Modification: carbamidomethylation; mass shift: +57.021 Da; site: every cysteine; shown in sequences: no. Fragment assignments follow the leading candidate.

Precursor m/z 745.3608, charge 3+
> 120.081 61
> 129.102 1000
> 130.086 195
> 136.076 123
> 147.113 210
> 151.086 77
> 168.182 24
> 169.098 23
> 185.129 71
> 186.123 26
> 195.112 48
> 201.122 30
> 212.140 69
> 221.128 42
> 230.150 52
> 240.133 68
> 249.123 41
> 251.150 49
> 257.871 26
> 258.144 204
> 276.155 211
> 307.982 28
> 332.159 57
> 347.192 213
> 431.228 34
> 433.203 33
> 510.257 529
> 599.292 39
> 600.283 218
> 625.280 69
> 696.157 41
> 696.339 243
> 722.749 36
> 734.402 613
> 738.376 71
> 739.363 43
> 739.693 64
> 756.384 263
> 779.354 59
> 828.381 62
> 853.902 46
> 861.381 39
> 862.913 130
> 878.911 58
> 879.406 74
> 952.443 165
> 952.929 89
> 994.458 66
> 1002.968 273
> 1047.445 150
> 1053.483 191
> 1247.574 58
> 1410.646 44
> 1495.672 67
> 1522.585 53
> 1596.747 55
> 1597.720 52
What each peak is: imm. F = 120.081, y1-H2O = 129.102, y1-NH3 = 130.086, imm. Y = 136.076, y1 = 147.113, TV internal = 201.122, b2-H2O = 212.140, TF-CO internal = 221.128, b2 = 230.150, TF internal = 249.123, y2-H2O = 258.144, y2 = 276.155, y3 = 347.192, y4 = 510.257, y5 = 625.280, p-H2O+++ = 739.363, p-NH3+++ = 739.693, y14++ = 828.381, b15-H2O++ = 853.902, b15++ = 862.913, y15++ = 878.911, y15++ isotope = 879.406, y16++ = 952.443, y17-NH3++ = 994.458, y17++ = 1002.968, y18++ = 1053.483
Plausible peptides:
  KTTFTVAQNERFDADYAEK: 99%
Molecular formula: C98H148N26O34 | Explained intensity: 61% | Observed mass: 2233.061 Da | Residues the ladder does not order: V6-A14

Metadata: Source species: Homo sapiens. Fragmentation method: HCD.